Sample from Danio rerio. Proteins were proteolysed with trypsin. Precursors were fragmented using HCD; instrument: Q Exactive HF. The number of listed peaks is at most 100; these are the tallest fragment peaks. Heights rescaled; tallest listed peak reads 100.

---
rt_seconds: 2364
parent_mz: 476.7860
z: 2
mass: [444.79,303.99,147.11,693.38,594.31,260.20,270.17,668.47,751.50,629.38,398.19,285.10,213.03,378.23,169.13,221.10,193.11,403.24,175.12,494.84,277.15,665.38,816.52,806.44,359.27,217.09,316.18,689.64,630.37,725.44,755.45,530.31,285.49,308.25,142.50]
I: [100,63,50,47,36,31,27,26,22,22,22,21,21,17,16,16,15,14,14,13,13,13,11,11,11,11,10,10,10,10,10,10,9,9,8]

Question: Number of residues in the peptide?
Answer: 8 residues in total.

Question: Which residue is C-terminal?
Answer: K, that is, lysine.

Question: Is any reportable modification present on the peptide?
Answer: Yes, as follows: oxidation on M2.

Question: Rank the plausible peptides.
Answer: HM(ox)LPVVLK
Match probability: 99%
Close rivals: none

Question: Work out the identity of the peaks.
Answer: 147.11 (y1); 260.20 (y2); 359.27 (y3); 668.47 (y6); 285.10 (b2); 398.19 (b3); 594.31 (b5); 693.38 (b6); 751.50 (y7-CH4SO); 221.10 (b2-CH4SO); 629.38 (b6-CH4SO); 665.38 (a6); 444.79 (precursor-CH4SO++)

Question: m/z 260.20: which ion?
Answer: The peak at m/z 260.20 comes from y2, that is, the last 2 residues (LK), charge 1+.

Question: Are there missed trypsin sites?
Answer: Zero.

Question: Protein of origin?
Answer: Protein phosphatase 2 (Formerly 2A), regulatory subunit A, beta isoform (ppp2r1bb, Q642H5), residues 520 to 527 (shared; other genes: 1).